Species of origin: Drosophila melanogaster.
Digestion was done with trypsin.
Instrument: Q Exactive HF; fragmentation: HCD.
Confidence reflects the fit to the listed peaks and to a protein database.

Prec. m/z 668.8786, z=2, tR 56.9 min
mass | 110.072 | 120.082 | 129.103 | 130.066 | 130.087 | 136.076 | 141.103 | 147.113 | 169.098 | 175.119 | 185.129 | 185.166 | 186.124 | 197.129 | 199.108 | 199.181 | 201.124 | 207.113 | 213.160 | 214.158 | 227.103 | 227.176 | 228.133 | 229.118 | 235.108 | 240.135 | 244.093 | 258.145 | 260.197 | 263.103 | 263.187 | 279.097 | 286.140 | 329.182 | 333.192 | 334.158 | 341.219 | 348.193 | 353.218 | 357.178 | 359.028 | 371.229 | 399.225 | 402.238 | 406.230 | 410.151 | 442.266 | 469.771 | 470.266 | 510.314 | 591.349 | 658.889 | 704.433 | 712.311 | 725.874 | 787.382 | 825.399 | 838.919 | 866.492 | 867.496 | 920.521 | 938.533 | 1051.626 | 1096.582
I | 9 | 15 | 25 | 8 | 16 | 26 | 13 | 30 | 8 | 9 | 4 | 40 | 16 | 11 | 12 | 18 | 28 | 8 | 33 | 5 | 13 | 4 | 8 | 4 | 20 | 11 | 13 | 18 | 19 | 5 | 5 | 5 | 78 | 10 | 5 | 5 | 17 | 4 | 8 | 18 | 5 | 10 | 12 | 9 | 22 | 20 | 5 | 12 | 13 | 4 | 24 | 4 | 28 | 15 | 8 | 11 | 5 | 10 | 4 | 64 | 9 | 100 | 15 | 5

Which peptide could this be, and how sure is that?
#1 GDLIAYLK(cam)SATK: 0.90

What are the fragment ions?
129.103 y1-H2O
130.087 y1-NH3
136.076 Imm-Y
147.113 y1
185.129 internal IA
199.181 internal LI-CO
201.124 internal DL-CO
207.113 internal AY-CO
227.176 internal LI
229.118 internal DL
235.108 internal AY
258.145 a3
286.140 b3
348.193 internal IAY
371.229 a4
399.225 b4
406.230 y4
442.266 a5
469.771 y8²⁺
470.266 b5
591.349 y5
704.433 y6
867.496 y7
920.521 y8-H2O
938.533 y8
1051.626 y9